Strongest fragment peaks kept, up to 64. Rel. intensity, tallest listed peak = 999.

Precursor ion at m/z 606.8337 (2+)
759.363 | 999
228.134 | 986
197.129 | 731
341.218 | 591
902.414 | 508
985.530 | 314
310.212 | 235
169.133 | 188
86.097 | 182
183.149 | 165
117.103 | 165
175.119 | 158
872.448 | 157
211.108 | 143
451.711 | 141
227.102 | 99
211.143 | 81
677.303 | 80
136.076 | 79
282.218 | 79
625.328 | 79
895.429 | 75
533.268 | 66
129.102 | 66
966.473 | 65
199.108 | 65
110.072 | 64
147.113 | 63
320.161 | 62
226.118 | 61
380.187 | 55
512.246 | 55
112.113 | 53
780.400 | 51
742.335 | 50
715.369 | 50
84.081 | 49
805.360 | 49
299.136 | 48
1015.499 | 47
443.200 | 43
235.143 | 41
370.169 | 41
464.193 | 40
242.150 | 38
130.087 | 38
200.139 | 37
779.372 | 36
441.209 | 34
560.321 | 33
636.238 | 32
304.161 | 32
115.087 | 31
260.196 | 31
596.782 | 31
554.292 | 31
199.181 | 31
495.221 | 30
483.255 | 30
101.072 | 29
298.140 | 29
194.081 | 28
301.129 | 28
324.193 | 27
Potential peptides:
1. VQLIPETQER (0.99)
Modifications: none
Chemical formula: C52H89N15O18
Mass error: +1.5 ppm
Backbone bonds with an ion: 6 of 9
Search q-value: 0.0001
From protein: Riboflavin synthase (ribE, Q1D348)
Protein positions: 156-165
Observed mass: 1211.653 Da
Matched peaks: {"y1": 175.12, "y2": 304.16, "y4": 533.27, "y6": 759.36, "y6²⁺": 380.19, "y7": 872.45, "y8": 985.53, "b2": 228.13, "b3": 341.22, "y6-NH3": 742.34, "b2-NH3": 211.11, "b3-NH3": 324.19, "a2": 200.14, "int IP-CO": 183.15, "int PE-CO": 199.11, "int IP": 211.14, "int PE": 227.10, "int QL": 242.15, "immonium L/I": 86.10, "immonium Q": 101.07}

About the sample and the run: Sampled organism(s): Myxococcus xanthus DK 1622. Recorded for this sample: strain: DK1622 derivative. The peptides result from digestion with trypsin. MS/MS acquired on Q Exactive.